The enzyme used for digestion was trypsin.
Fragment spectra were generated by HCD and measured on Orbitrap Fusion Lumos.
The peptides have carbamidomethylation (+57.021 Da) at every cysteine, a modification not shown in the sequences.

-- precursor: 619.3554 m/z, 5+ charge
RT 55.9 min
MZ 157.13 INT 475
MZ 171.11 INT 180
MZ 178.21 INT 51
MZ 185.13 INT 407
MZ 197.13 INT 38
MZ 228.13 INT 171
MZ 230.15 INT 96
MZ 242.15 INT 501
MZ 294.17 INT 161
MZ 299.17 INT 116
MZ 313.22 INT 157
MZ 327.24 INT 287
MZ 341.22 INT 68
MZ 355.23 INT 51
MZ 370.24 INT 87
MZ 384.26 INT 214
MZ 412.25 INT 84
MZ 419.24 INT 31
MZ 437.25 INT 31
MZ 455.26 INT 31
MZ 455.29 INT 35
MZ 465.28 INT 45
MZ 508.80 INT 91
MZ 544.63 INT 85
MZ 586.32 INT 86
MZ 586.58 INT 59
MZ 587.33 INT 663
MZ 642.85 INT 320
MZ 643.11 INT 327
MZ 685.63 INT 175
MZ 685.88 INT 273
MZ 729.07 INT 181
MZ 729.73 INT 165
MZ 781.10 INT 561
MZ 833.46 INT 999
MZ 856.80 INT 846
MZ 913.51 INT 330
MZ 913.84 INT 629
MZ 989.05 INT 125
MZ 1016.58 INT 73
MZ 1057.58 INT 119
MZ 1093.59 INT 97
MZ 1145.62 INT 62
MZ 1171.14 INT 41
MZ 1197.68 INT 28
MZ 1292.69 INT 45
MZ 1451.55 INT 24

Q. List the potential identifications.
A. LAGLGLAGVGVAHFAKPQLFESITKPAFPR
Confidence in the match: almost certain

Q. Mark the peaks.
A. 419.24 (y3), 587.33 (y5), 294.17 (y5++), 465.28 (y8++), 1016.58 (y9), 508.80 (y9++), 1145.62 (y10), 1292.69 (y11), 989.05 (y17++), 1057.58 (y18++), 729.07 (y19+++), 1171.14 (y21++), 781.10 (y21+++), 856.80 (y24+++), 913.51 (y26+++), 185.13 (b2), 242.15 (b3), 355.23 (b4), 412.25 (b5), 157.13 (a2), 327.24 (a4), 384.26 (a5), 171.11 (GL internal), 228.13 (GLG internal), 230.15 (TK internal), 299.17 (AGLG internal), 341.22 (GLGL internal), 913.84 (y26+++ 13C)